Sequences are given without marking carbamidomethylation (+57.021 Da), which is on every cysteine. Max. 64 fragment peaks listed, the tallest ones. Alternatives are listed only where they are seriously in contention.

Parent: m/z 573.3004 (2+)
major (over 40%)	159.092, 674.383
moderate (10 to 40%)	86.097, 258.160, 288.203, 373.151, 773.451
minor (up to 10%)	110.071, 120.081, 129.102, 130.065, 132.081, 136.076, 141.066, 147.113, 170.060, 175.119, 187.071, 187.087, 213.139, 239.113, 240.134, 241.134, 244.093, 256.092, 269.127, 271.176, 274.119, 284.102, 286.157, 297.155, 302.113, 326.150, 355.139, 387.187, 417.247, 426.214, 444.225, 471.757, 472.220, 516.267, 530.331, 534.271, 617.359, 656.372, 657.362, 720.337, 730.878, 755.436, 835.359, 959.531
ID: ADWVGSLELR
Chance of being right: 0.99
Chemical formula: C51H80N14O16
Theoretical neutral mass: 1144.5877 Da
Share of listed intensity explained: 85%
Backbone bonds with an ion: 8 of 9
Order not fixed by the main ion series: A1-D2
Fragment annotation: 175.12 is y1, 288.20 is y2, 417.25 is y3, 530.33 is y4, 617.36 is y5, 674.38 is y6, 773.45 is y7, 959.53 is y8, 187.07 is b2, 373.15 is b3, 472.22 is b4, 271.18 is y2-NH3, 656.37 is y6-H2O, 657.36 is y6-NH3, 755.44 is y7-H2O, 471.76 is y8-NH3^2+, 355.14 is b3-H2O, 444.23 is a4, 258.16 is int WV-CO, 274.12 is int DW-CO, 286.16 is int WV, 302.11 is int DW, 387.19 is int GSLE, 86.10 is imm L/I, 159.09 is imm W

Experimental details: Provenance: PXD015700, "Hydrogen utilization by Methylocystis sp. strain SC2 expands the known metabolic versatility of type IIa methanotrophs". The sample under study is from Methylocystis hydrogenophila. Conditions of this sample: strain: SC2; material: cells. Proteolysis was carried out with trypsin. Acquired on Q Exactive.